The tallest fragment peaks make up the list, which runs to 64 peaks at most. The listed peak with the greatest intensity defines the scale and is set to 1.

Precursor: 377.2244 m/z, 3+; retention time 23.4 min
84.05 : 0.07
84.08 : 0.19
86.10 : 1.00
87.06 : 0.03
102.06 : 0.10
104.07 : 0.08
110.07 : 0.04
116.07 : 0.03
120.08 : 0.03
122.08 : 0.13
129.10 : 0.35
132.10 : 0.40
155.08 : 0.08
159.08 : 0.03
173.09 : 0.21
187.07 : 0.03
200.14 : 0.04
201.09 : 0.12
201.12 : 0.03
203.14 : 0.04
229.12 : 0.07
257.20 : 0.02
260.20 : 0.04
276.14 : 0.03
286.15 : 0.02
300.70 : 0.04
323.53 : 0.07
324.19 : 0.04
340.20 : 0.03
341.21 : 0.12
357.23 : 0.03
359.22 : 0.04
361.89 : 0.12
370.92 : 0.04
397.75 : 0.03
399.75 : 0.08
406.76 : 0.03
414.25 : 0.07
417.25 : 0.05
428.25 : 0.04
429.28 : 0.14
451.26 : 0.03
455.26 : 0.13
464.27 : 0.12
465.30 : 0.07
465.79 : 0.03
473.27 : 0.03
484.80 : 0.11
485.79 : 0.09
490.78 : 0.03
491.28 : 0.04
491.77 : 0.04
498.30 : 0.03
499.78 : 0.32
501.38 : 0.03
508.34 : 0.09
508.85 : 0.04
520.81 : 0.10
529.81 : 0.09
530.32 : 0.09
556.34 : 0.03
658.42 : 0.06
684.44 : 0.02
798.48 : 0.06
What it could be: {"AENKKKIDAL": "very strong, 98%"}
Modified residues: none
Calculated monoisotopic mass: 1128.6503 Da
Share of listed intensity explained: 58%
Bonds covered: 5 of 9
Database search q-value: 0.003
Source protein: Microtubule-actin cross-linking factor 1, isoforms 1/2/3/4/5 (MACF1, Q9UPN3)
Location: 3746-3755
Taxon: Homo sapiens
Observed mass: 1128.651 Da
Peaks accounted for:
84.05 : 0.07 = immonium E-18
84.08 : 0.19 = immonium K-17
86.10 : 1.00 = immonium L/I
87.06 : 0.03 = immonium N
102.06 : 0.10 = immonium E
104.07 : 0.08 = none
110.07 : 0.04 = none
116.07 : 0.03 = none
120.08 : 0.03 = none
122.08 : 0.13 = none
129.10 : 0.35 = none
132.10 : 0.40 = y1
155.08 : 0.08 = none
159.08 : 0.03 = int. DA-28
173.09 : 0.21 = a2
187.07 : 0.03 = int. DA
200.14 : 0.04 = none
201.09 : 0.12 = b2
201.12 : 0.03 = int. ID-28
203.14 : 0.04 = y2
229.12 : 0.07 = int. ID
257.20 : 0.02 = int. KK
260.20 : 0.04 = none
276.14 : 0.03 = none
286.15 : 0.02 = none
300.70 : 0.04 = none
323.53 : 0.07 = none
324.19 : 0.04 = none
340.20 : 0.03 = none
341.21 : 0.12 = b6-18^2+
357.23 : 0.03 = none
359.22 : 0.04 = none
361.89 : 0.12 = none
370.92 : 0.04 = none
397.75 : 0.03 = b7-18^2+
399.75 : 0.08 = none
406.76 : 0.03 = b7^2+
414.25 : 0.07 = none
417.25 : 0.05 = none
428.25 : 0.04 = none
429.28 : 0.14 = none
451.26 : 0.03 = none
455.26 : 0.13 = b8-18^2+
464.27 : 0.12 = b8^2+
465.30 : 0.07 = y8^2+
465.79 : 0.03 = none
473.27 : 0.03 = none
484.80 : 0.11 = none
485.79 : 0.09 = none
490.78 : 0.03 = b9-18^2+
491.28 : 0.04 = b9-17^2+
491.77 : 0.04 = none
498.30 : 0.03 = none
499.78 : 0.32 = b9^2+
501.38 : 0.03 = none
508.34 : 0.09 = none
508.85 : 0.04 = none
520.81 : 0.10 = y9-18^2+
529.81 : 0.09 = y9^2+
530.32 : 0.09 = none
556.34 : 0.03 = none
658.42 : 0.06 = none
684.44 : 0.02 = none
798.48 : 0.06 = none

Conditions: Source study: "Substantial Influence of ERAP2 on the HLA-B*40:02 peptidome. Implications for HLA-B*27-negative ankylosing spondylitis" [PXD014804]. Sampled organism(s): Homo sapiens. A protease was not used on the sample before the peptides were measured. Instrument: Q Exactive; fragmentation: HCD.